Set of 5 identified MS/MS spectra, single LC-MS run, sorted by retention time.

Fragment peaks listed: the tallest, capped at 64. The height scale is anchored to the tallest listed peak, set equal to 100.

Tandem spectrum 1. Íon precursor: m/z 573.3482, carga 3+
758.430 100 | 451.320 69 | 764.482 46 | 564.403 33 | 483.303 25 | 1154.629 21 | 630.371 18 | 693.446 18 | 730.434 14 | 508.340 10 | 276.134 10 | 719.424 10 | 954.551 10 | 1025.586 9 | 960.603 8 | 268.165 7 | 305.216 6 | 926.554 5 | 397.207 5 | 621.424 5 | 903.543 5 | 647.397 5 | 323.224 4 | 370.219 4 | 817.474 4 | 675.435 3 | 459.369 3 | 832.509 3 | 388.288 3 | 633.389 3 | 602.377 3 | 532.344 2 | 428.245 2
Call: RNVIFQPVAELK[TMTpro] [99%]
PTMs: a TMTpro tag on K12
Protein match: ATP-dependent 6-phosphofructokinase, platelet type (PFKP, Q01813)
Protein positions: 725-736
Observed mass: 1717.023 Da
Assignments: 451.32: y1, 564.40: y2, 693.45: y3, 764.48: y4, 960.60: y6, 370.22: b3, 483.30: b4, 630.37: b5, 758.43: b6, 428.25: b7(2+), 954.55: b8, 1025.59: b9, 1154.63: b10, 675.44: y3-H2O, 602.38: a5, 730.43: a6, 926.55: a8, 268.17: int PVA, 276.13: int FQ, 397.21: int PVAE, 305.22: whole tag

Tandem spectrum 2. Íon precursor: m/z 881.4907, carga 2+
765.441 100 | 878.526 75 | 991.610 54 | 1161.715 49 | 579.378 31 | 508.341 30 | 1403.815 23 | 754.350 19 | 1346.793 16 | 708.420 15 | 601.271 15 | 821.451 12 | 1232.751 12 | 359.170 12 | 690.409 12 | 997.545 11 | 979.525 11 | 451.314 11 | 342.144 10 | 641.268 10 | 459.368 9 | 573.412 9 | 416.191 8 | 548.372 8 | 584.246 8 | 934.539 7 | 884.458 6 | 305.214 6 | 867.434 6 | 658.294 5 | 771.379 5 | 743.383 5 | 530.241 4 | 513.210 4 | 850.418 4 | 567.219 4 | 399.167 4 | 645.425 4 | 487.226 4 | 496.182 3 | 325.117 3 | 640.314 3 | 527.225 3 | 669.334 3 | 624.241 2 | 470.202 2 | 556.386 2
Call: NPFGNAGLLLGEAGK[TMTpro] [99%]
PTMs: a TMTpro tag on K15
Protein match: Very long-chain specific acyl-CoA dehydrogenase, mitochondrial (ACADVL, P49748)
Protein positions: 493-507
Observed mass: 1760.967 Da
Assignments: 508.34: y2, 579.38: y3, 708.42: y4, 765.44: y5, 878.53: y6, 991.61: y7, 1161.72: y9, 1232.75: y10, 1346.79: y11, 1403.82: y12, 359.17: b3, 416.19: b4, 530.24: b5, 601.27: b6, 658.29: b7, 771.38: b8, 884.46: b9, 997.55: b10, 690.41: y4-H2O, 342.14: b3-NH3, 399.17: b4-NH3, 513.21: b5-NH3, 584.25: b6-NH3, 641.27: b7-NH3, 754.35: b8-NH3, 867.43: b9-NH3, 979.53: b10-H2O, 743.38: a8, 487.23: int PFGNA, 305.21: whole tag

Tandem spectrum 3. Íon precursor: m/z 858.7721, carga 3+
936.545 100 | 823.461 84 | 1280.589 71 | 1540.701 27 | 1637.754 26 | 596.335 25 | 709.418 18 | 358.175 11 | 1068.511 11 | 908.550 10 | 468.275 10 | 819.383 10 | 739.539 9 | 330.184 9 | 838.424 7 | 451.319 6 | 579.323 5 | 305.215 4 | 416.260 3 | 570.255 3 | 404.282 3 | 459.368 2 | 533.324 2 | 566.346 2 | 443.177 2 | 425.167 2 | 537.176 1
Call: [TMTpro]-YQLNLPPYPDTEC[Carbamidomethyl]VYRLQ picked at isotope +1 [99%]
PTMs: a TMTpro tag on the N-terminus and carbamidomethylation on C13
Protein match: NAD(P)H-hydrate epimerase (NAXE, Q8NCW5)
Protein positions: 271-288
Observed mass: 2573.294 Da (M+1 peak)
Assignments: 416.26: y3, 579.32: y4, 838.42: y6, 1068.51: y8, 1280.59: y10, 1540.70: y12, 1637.75: y13, 819.38: y13(2+), 468.28: b1, 596.34: b2, 709.42: b3, 823.46: b4, 936.55: b5, 908.55: a5, 358.18: int PPY, 443.18: int PDTE, 570.26: int PPYPD, 305.22: whole tag

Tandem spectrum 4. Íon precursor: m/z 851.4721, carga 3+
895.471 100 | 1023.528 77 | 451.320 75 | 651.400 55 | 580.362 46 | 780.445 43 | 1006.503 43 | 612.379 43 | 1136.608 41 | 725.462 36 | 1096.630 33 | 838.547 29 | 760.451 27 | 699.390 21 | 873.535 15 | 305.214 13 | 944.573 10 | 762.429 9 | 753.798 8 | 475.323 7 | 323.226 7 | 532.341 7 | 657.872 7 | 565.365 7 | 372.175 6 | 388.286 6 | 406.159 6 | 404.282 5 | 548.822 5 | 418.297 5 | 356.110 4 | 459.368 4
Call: [TMTpro]-LGHILEEFATLQDEAEK[TMTpro] picked at isotope +1 [99%]
PTMs: a TMTpro tag on the N-terminus and a TMTpro tag on K17
Protein match: N-alpha-acetyltransferase 35, NatC auxiliary subunit (NAA35, Q5VZE5)
Protein positions: 450-466
Observed mass: 2551.394 Da (M+1 peak)
Assignments: 451.32: y1, 580.36: y2, 651.40: y3, 780.45: y4, 895.47: y5, 1023.53: y6, 1136.61: y7, 418.30: b1, 475.32: b2, 612.38: b3, 725.46: b4, 838.55: b5, 1096.63: b7, 548.82: b7(2+), 657.87: b9(2+), 762.43: y4-H2O, 1006.50: y6-NH3, 699.39: b10-H2O(2+), 372.18: int LEE, 406.16: int EEF, 305.21: whole tag

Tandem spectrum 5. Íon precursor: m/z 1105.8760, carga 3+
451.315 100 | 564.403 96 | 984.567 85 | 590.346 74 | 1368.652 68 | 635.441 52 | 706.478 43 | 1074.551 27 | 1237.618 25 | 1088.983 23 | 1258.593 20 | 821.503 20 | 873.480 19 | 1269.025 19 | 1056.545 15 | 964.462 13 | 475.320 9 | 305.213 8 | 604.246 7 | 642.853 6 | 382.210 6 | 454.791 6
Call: [TMTpro]-VADPWGGSYMMEC[Carbamidomethyl]LTNDVYDAALK[TMTpro] picked at isotope +1 [98%]
PTMs: a TMTpro tag on the N-terminus, carbamidomethylation on C13 and a TMTpro tag on K24
Protein match: Methylmalonyl-CoA mutase, mitochondrial (MMUT, P22033)
Protein positions: 421-444
Observed mass: 3314.606 Da (M+1 peak)
Assignments: 451.32: y1, 564.40: y2, 635.44: y3, 706.48: y4, 821.50: y5, 984.57: y6, 475.32: b2, 590.35: b3, 873.48: b5, 1074.55: b8, 1237.62: b9, 1368.65: b10, 1056.55: b8-H2O, 305.21: whole tag

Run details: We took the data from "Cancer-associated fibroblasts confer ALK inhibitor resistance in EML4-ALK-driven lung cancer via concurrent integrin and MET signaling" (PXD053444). Sampled organism(s): Homo sapiens. Experimental condition: run type: fraction series; extract: whole proteome (no phospho-enrichment); tmt channels: vehicle (DMSO) or ALK inhibitor (AL1), monoculture or coculture with fibroblasts, 4 replicates each; fraction: 16. The protein sample was treated with trypsin for digestion. Mass spectrometer used: Q Exactive.